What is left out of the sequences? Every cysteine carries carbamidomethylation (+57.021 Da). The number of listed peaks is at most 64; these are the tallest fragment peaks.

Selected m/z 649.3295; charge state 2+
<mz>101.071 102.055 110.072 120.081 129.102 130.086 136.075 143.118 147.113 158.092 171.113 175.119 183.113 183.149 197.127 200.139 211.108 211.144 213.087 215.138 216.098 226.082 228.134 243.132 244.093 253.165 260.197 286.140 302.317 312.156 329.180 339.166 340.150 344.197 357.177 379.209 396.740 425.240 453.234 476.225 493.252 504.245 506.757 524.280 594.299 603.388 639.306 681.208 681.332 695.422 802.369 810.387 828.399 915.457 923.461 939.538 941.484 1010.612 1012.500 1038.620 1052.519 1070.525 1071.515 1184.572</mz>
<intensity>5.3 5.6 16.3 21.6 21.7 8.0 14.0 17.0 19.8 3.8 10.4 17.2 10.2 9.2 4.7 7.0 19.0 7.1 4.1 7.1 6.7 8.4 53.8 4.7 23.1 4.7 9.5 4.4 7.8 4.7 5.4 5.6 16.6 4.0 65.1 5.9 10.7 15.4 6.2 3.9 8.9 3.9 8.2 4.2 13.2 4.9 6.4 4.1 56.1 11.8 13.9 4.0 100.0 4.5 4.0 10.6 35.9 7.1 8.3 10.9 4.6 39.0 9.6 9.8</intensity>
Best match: INELFSTNGFR
Conf.: almost certain
Molecular formula: C58H88N16O18; Monoisotopic mass: 1296.6463 Da; Error: -1.4 ppm; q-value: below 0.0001; Observed mass: 1296.644 Da
Marked peaks:
| m/z | ion |
|---|---|
| 102.055 | imm(E) |
| 120.081 | imm(F) |
| 158.092 | y1-NH3 |
| 175.119 | y1 |
| 200.139 | a2 |
| 211.108 | b2-NH3 |
| 215.138 | internal EL-CO |
| 216.098 | internal TN |
| 226.082 | internal NE-H2O |
| 228.134 | b2 |
| 243.132 | internal EL |
| 244.093 | internal NE |
| 329.180 | a3 |
| 339.166 | b3-H2O |
| 340.150 | b3-NH3 |
| 357.177 | b3 |
| 379.209 | y3 |
| 453.234 | b4-NH3 |
| 476.225 | y4-NH3 |
| 493.252 | y4 |
| 504.245 | internal NELF |
| 594.299 | y5 |
| 681.332 | y6 |
| 810.387 | y7-H2O |
| 828.399 | y7 |
| 941.484 | y8 |
| 1052.519 | y9-H2O |
| 1070.525 | y9 |
| 1184.572 | y10 |

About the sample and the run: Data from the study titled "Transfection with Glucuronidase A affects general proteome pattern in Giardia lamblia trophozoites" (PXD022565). Species sampled: Giardia duodenalis assemblage B. The peptides result from digestion with trypsin. Spectra from Q Exactive HF, fragmentation method HCD.